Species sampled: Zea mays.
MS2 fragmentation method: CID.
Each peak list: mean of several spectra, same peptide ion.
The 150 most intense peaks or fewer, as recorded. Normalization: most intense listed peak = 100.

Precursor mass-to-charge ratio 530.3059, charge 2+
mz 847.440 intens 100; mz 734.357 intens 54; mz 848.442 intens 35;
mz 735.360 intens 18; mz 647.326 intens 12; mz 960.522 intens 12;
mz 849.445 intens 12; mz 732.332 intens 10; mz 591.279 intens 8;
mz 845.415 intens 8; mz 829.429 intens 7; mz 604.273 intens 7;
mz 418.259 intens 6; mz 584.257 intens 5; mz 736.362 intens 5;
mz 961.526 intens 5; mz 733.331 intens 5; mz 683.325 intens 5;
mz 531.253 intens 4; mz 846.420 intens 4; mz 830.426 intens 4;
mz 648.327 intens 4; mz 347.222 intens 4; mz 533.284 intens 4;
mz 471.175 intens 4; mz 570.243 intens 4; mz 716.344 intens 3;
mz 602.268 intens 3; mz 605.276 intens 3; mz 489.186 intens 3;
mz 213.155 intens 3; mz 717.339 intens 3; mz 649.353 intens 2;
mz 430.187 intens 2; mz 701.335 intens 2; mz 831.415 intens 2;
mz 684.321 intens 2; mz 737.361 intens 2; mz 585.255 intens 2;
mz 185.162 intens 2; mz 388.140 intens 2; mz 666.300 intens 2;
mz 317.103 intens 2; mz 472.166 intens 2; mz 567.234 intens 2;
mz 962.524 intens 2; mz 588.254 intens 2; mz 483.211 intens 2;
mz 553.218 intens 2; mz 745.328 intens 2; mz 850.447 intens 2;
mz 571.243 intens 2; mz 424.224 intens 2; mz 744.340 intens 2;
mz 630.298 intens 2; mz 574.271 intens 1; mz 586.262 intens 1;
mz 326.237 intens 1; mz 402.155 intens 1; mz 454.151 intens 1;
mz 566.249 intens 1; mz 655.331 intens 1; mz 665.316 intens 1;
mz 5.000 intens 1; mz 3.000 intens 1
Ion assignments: 847.440 y8 | 734.357 y7 | 848.442 y8 isotope | 735.360 y7 isotope | 647.326 y6 | 960.522 y9 | 849.445 y8 2nd isotope | 829.429 y8-H2O | 418.259 y4 | 736.362 y7 2nd isotope | 961.526 y9 isotope | 830.426 y8-H2O isotope | 648.327 y6 isotope | 347.222 y3 | 533.284 y5 | 716.344 y7-H2O | 213.155 b2 | 717.339 y7-H2O isotope | 430.187 int. LSND | 831.415 y8-H2O 2nd isotope | 737.361 y7 3rd isotope | 185.162 a2 | 388.140 int. SNDA | 317.103 int. SND | 962.524 y9 2nd isotope | 850.447 y8 3rd isotope | 424.224 y8^2+ | 630.298 y6-NH3 | 326.237 b3 | 402.155 int. NDAT
What it could be:
1) VILSNDATVK (almost certain)
Molecular formula: C46H82N12O16
Calculated monoisotopic mass: 1058.5972 Da
Explained intensity: 75%
Cleavages seen: 7 of 9
Order not shown by the fragments: T8-K10